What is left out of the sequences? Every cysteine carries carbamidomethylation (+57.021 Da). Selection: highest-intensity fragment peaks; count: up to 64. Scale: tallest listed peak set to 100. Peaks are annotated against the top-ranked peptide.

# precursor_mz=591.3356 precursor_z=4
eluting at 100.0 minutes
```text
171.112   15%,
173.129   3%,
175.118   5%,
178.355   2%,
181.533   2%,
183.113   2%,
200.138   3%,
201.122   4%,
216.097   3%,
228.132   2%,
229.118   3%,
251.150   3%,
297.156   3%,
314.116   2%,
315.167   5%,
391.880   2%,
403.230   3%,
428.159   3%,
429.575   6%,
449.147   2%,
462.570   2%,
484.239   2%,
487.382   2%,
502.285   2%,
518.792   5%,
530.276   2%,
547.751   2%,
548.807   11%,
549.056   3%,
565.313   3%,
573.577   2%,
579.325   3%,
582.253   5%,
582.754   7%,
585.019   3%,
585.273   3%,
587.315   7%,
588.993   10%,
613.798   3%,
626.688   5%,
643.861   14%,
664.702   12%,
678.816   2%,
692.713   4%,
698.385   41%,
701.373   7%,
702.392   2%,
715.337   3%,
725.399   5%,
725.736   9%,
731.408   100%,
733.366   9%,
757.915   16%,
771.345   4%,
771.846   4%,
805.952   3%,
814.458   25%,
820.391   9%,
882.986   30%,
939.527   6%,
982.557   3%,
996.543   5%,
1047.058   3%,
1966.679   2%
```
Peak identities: y(1) +R (175.118); y(8)^2+ (518.792); y(9)^2+ +H (587.315); y(9)^3+ (391.880); y(10)^2+ +L (643.861); y(10)^3+ (429.575); y(11)^2+ +D (701.373); y(12)^2+ +L (757.915); y(13)^2+ +L (814.458); y(14)^2+ +H (882.986); y(14)^3+ (588.993); y(15)^2+ +L (939.527); y(15)^3+ (626.688); y(16)^2+ +N (996.543); y(16)^3+ (664.702); y(17)^3+ +T (698.385); y(18)^3+ +V (731.408); y(18)^4+ (548.807); y(19)^4+ +V (573.577); b(2) +AV (171.112); internal-VT-28 (173.129); internal-VT-18 (183.113); internal-NL-28 (200.138); internal-VT (201.122); internal-TN (216.097); internal-NL (228.132); internal-LD (229.118); internal-LH (251.150); internal-VTN-18 (297.156); internal-VTN (315.167); y(18)^4+ isotope (549.056)
Proposed sequence: AVVTNLHLLDLHMQVSLFRR 99%
Precursor error: +1.2 ppm
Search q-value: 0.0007
Observed mass: 2361.313 Da
Order not shown by the fragments: M13-R19

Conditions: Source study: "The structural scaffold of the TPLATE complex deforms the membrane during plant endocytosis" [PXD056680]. Species sampled: Arabidopsis thaliana. The study determines the structure and flexibility of the plant TPLATE endocytic complex by integrative structural approaches including crosslinking mass spectrometry. Purified TPLATE complex crosslinked with DSSO in solution, reduced, alkylated, Trypsin/LysC digested; nanoLC on 50 cm μPAC C18 column, Orbitrap Fusion Lumos data-dependent acquisition with stepped HCD. The proteins had been digested by trypsin.